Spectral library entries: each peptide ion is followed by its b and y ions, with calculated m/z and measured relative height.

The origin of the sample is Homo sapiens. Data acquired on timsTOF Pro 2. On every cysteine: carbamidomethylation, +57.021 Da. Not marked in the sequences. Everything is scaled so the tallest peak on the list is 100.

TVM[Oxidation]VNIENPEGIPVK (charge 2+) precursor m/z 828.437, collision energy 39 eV
1455.751, int 24 (y13)
1313.641, int 9 (b12)
1308.716, int 24 (y12)
1209.647, int 25 (y11)
1143.535, int 20 (b10)
1095.604, int 42 (y10)
982.520, int 53 (y9)
917.440, int 55 (b8)
853.478, int 100 (y8)
803.397, int 18 (b7)
739.435, int 53 (y7)
674.354, int 26 (b6)
642.382, int 47 (y6)
561.270, int 36 (b5)
513.340, int 37 (y5)
456.318, int 34 (y4)
447.227, int 60 (b4)
348.159, int 55 (b3)
343.234, int 73 (y3)

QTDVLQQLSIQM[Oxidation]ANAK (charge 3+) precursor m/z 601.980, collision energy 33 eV
878.440, int 39 (y8)
813.410, int 46 (b7)
791.408, int 58 (y7)
685.352, int 37 (b6)
678.324, int 74 (y6)
557.293, int 83 (b5)
550.265, int 21 (y5)
496.266, int 100 (y9++)
444.209, int 64 (b4)
345.140, int 55 (b3)

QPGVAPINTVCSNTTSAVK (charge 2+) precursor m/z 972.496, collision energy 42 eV
1562.784, int 51 (y15)
1491.747, int 35 (y14)
1394.694, int 39 (y13)
1281.610, int 16 (y12)
1066.520, int 100 (y10)
977.541, int 66 (b10)
967.451, int 39 (y9)
807.421, int 45 (y8)
777.425, int 78 (b8)
663.382, int 84 (b7)
505.298, int 67 (y5)
453.246, int 69 (b5)
382.208, int 64 (b4)

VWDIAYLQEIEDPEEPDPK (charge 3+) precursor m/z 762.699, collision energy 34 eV
1538.722, int 16 (y13)
1297.579, int 67 (y11)
1055.453, int 26 (y9)
1000.970, int 100 (y17++)
811.383, int 88 (y7)
748.366, int 65 (b6)
585.303, int 87 (b5)
456.245, int 76 (y4)

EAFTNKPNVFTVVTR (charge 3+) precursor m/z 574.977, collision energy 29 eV
1274.722, int 42 (y11)
1032.584, int 41 (y9)
1001.505, int 38 (b9)
935.531, int 69 (y8)
821.488, int 28 (y7)
797.441, int 67 (y14++)
788.394, int 60 (b7)
761.922, int 100 (y13++)
722.420, int 84 (y6)
688.388, int 96 (y12++)
625.314, int 45 (b11++)
580.843, int 71 (y10++)
575.351, int 25 (y5)
474.303, int 45 (y4)
375.235, int 89 (y3)
348.155, int 85 (b3)

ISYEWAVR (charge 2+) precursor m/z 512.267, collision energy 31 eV
910.442, int 62 (y7)
823.410, int 100 (y6)
750.346, int 19 (b6)
679.309, int 22 (b5)
660.346, int 91 (y5)
531.304, int 88 (y4)
493.229, int 22 (b4)
364.187, int 20 (b3)
345.224, int 42 (y3)
274.187, int 42 (y2)

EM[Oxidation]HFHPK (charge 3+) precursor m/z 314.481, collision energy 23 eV
665.352, int 18 (y5)
528.293, int 95 (y4)
414.144, int 71 (b3)
406.697, int 71 (y6++)
381.224, int 99 (y3)
333.180, int 100 (y5++)
244.166, int 85 (y2)

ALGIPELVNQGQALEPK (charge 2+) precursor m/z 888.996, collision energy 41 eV
1196.663, int 33 (y11)
793.482, int 21 (b8)
581.329, int 52 (b6)
355.234, int 48 (b4)
244.166, int 60 (y2)
242.150, int 100 (b3)

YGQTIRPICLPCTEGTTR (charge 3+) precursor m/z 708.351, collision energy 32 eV
1202.635, int 23 (b10)
1089.551, int 38 (b9)
1034.494, int 21 (y9)
980.491, int 50 (y17++)
951.980, int 25 (y16++)
929.520, int 21 (b8)
924.443, int 24 (b16++)
921.409, int 95 (y8)
887.951, int 64 (y15++)
837.427, int 38 (y14++)
824.357, int 34 (y7)
780.885, int 40 (y13++)
719.383, int 64 (b6)
664.326, int 82 (y6)
601.821, int 95 (b10++)
563.282, int 42 (b5)
563.278, int 36 (y5)
545.279, int 47 (b9++)
517.750, int 56 (y9++)
461.208, int 100 (y8++)
450.198, int 43 (b4)
434.236, int 40 (y4)
360.195, int 33 (b6++)
349.151, int 94 (b3)
221.092, int 41 (b2)

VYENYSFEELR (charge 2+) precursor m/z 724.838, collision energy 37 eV
1186.537, int 56 (y9)
1057.495, int 49 (y8)
943.452, int 49 (y7)
780.389, int 76 (y6)
693.357, int 75 (y5)
669.288, int 47 (b5)
546.288, int 69 (y4)
506.225, int 100 (b4)
417.246, int 32 (y3)
392.182, int 58 (b3)
288.203, int 67 (y2)
263.139, int 74 (b2)